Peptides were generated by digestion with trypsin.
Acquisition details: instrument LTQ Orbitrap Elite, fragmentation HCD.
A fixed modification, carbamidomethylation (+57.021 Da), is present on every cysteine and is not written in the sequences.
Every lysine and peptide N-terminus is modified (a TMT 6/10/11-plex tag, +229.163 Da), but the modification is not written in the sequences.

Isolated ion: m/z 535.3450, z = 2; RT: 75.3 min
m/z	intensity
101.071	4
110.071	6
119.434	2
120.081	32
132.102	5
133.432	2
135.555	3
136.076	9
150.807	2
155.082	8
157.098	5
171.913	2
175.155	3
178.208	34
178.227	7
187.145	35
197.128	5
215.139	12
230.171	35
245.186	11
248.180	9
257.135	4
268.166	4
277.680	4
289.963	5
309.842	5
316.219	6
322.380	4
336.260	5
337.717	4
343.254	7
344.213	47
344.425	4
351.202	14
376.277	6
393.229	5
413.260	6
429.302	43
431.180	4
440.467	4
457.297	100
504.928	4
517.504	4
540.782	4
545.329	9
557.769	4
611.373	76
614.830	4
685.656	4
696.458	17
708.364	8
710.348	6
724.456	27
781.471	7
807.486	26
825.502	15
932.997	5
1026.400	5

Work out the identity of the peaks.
{"132.102": "y1 +L", "245.186": "y2 +L", "344.213": "b1 +N", "457.297": "b2 +I", "611.373": "b4 +PG", "724.456": "b5 +I", "825.502": "b6 +T", "807.486": "b6-H2O", "316.219": "a1", "429.302": "a2", "696.458": "a5", "155.082": "int. PG", "187.145": "int. IT-CO", "197.128": "int. IT-H2O", "215.139": "int. IT", "268.166": "int. IPG", "230.171": "cleaved tag"}

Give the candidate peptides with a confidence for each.
NIPGITLL
Confidence: 0.99

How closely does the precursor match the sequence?
The theoretical m/z is 535.3446, which gives an error of +0.8 ppm.

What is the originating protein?
Large ribosomal subunit protein uL4 (Rpl4, Q9D8E6), residues 223 to 230.